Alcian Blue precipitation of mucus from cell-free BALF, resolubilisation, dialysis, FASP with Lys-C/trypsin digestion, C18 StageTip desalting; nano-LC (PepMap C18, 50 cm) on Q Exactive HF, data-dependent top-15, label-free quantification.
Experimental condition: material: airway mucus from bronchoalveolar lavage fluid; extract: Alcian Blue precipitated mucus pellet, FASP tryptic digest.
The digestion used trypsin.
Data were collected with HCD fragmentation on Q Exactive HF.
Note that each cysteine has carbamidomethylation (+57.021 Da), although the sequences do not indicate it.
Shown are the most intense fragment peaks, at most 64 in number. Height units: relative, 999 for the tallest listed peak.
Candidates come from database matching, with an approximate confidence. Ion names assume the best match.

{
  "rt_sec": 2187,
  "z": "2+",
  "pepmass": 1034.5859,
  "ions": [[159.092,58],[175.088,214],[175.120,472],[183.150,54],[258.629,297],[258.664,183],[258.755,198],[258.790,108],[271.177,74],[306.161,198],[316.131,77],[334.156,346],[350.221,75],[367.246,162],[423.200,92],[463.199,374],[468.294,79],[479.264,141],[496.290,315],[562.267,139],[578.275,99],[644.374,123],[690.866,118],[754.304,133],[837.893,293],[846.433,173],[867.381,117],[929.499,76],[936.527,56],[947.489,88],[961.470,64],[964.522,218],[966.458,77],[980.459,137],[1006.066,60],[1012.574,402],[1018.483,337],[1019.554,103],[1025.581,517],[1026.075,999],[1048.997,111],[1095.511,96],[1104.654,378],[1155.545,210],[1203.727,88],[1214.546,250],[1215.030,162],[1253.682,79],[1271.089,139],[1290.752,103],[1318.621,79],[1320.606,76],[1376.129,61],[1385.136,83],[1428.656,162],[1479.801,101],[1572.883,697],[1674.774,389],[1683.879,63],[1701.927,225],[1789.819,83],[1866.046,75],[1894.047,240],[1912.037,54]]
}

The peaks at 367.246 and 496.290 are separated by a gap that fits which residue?
Between the peaks lies a gap of 129.044, matching glutamate (E), for which the residue mass is 129.043.

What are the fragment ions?
y1 at 175.120, a2 at 183.150, y2-NH3 at 271.177, b3-NH3 at 350.221, b3 at 367.246, a4 at 468.294, b4-NH3 at 479.264, b4 at 496.290, b13(2+) at 690.866, a9 at 936.527, b9-NH3 at 947.489, b9 at 964.522, precursor-H2O(2+) at 1025.581, precursor-NH3(2+) at 1026.075, y10 at 1104.654, y11 at 1203.727, y12 at 1290.752, b14 at 1479.801, y15 at 1572.883, y16 at 1701.927, a18 at 1866.046, b18 at 1894.047

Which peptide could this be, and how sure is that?
PLREPGQSVPTFAVTSLLR
Certainty: 0.99
Other candidates: n/a

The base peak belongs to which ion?
Ion: precursor-NH3(2+). m/z: 1026.075. Corresponds to the whole peptide after loss of ammonia.

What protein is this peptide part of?
Ig-like domain-containing protein (A0A9L0SDG9), residues 313 to 331 (shared; other genes: 8).

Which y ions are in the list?
y1, y10, y11, y12, y15 and y16.